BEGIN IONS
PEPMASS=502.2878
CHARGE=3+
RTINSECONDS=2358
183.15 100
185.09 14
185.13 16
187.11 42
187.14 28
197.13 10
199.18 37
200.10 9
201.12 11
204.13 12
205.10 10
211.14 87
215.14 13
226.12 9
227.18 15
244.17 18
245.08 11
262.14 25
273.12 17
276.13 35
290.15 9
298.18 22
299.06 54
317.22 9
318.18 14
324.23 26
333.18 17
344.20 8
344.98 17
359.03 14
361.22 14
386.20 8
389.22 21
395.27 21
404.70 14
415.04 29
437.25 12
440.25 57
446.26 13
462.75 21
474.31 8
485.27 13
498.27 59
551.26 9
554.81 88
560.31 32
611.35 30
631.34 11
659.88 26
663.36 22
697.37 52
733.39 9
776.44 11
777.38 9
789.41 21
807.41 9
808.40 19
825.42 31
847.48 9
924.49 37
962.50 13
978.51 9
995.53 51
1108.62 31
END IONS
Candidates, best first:
#1 VSPLLAVQHNLADK (confident, 99%)
Mods: none | Elemental formula: C67H113N19O20 | Calculated monoisotopic mass: 1503.8409 Da | Bonds covered: 11 of 13 | From protein: Long-chain-fatty-acid--CoA ligase, putative (CT1156, Q8KD98) | Residues: 362-375 | Observed mass: 1503.842 Da | Residues whose order the peaks leave open: V1-S2, D13-K14
Labelled peaks: y2 +DK (262.14), y3 +A (333.18), y4 +L (446.26), y5 +N (560.31), y6 +H (697.37), y7 +Q (825.42), y8 +V (924.49), y8^2 (462.75), y9 +A (995.53), y9^2 (498.27), y10 +L (1108.62), y10^2 (554.81), y11^2 +L (611.35), y12^2 +P (659.88), y12^3 (440.25), b2 +VS (187.11), y7-H2O (807.41), y7-NH3 (808.40), y7-NH3^2 (404.70), y9-NH3 (978.51), internal-SPL (298.18), internal-PLL (324.23), internal-PLLA (395.27)

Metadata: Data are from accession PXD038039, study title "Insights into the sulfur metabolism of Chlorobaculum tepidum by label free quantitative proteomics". Species of origin: Chlorobaculum tepidum TLS. Sample details: material: extracellular sulfur globules; time: 40 hours post incubation. Protein cleavage by trypsin. Fragmentation | HCD.